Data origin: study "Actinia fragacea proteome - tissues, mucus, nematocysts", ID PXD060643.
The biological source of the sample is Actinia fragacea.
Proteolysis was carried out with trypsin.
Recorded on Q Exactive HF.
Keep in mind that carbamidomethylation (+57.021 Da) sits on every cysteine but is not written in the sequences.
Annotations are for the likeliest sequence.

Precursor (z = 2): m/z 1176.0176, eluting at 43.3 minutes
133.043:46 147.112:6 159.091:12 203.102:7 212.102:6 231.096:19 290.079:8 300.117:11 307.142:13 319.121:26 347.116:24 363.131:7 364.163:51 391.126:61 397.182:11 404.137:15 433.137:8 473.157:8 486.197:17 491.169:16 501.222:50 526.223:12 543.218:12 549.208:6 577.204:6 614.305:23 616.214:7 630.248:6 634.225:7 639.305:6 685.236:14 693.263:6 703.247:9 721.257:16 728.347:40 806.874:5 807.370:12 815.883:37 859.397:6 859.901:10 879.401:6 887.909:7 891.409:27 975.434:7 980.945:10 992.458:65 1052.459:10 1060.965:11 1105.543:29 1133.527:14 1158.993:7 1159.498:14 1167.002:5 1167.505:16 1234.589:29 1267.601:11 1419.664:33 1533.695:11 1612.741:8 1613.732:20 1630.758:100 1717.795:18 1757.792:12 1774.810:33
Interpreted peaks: y1 147.112; y2 307.142; y3 364.163; y4 501.222; y5 614.305; y6 728.347; y7 891.409; y8 992.458; y9 1105.543; y10 1234.589; y12 1419.664; y13 1533.695; y14 1630.758; y14++ 815.883; y15 1717.795; y15++ 859.397; y16 1774.810; y16++ 887.909; y17++ 980.945; y18++ 1060.965; b2 231.096; b3 391.126; b4 577.204; b5 634.225; b6 721.257; y8-NH3 975.434; y14-H2O 1612.741; y14-NH3 1613.732; y14-H2O++ 806.874; y14-NH3++ 807.370; y16-NH3 1757.792; y16-NH3++ 879.401; y18-NH3++ 1052.459; b5-H2O 616.214; b6-H2O 703.247; a2 203.102; a3 363.131; a4 549.208; a6 693.263; precursor-H2O++ 1167.002; precursor-NH3++ 1167.505; int. PN 212.102; int. EC 290.079; int. CW-CO 319.121; int. CW 347.116; int. PNGQ 397.182; int. CWG 404.137; int. CWGS 491.169; int. PNGQE 526.223; int. PNGQEI 639.305; imm(C(cam)) 133.043; imm(W) 159.091; y15++ iso1 859.901
Peptide call: TECWGSPNGQEITYNLHGCK
Reliability: near certain
Mass error: +4.2 ppm | Intensity explained: 90% | Bond coverage: 17 of 19 | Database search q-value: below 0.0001 | Order taken from the database: T1-E2, G9-Q10